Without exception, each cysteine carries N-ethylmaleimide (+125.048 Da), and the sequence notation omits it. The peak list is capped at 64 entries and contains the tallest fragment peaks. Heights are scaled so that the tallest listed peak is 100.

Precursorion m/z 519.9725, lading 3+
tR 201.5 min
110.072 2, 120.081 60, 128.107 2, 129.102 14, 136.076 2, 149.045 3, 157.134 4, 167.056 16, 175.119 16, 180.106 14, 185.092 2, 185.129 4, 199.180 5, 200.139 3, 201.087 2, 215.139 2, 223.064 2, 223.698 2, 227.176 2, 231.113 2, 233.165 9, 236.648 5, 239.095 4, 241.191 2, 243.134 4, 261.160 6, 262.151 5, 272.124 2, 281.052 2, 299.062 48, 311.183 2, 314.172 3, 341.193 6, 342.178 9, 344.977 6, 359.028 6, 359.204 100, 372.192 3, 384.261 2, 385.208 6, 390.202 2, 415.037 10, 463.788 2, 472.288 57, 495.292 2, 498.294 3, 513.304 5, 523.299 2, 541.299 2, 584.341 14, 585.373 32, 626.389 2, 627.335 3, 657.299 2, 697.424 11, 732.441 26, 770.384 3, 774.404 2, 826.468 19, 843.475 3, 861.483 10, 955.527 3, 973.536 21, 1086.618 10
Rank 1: AKLAEALEFLLPSR [98%]
Molecular formula: C72H120N18O20
Share of listed intensity explained: 77%
Cleavages seen: 11 of 13
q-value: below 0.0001
Protein's organism: Drosophila melanogaster
Measured neutral mass: 1556.896 Da
Annotation:
* 359.204 = y(3)
* 120.081 = imm(F)
* 472.288 = y(4)
* 585.373 = y(5)
* 732.441 = y(6)
* 973.536 = b(9)
* 826.468 = b(8)
* 175.119 = y(1)
* 180.106 = y(3)(2+)
* 584.341 = b(6)
* 697.424 = b(7)
* 1086.618 = b(10)
* 861.483 = y(7)
* 233.165 = FL-CO internal
* 342.178 = y(3)-NH3
* 261.160 = FL internal
* 385.208 = LAEA internal
* 341.193 = y(3)-H2O
* 513.304 = b(5)
* 199.180 = LL-CO internal
* 236.648 = y(4)(2+)
* 262.151 = y(2)
* 185.129 = LA internal
* 243.134 = LE internal
* 157.134 = LA-CO internal
* 200.139 = b(2)
* 314.172 = LAE internal
* 843.475 = y(7)-H2O
* 955.527 = b(9)-H2O
* 372.192 = LEF-H2O internal
* 272.124 = AEA internal
* 215.139 = LE-CO internal
* 390.202 = LEF internal
* 384.261 = b(4)
* 495.292 = b(5)-H2O
* 227.176 = LL internal
* 201.087 = AE internal
* 185.092 = PS internal

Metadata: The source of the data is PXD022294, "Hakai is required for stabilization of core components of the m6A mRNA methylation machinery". Taxon: Drosophila melanogaster. Recorded for this sample: strain: S2R+; material: cells; genotype: control knockdown (lacZ dsRNA). Digest: trypsin. Note that the data were acquired on Q Exactive Plus with HCD fragmentation.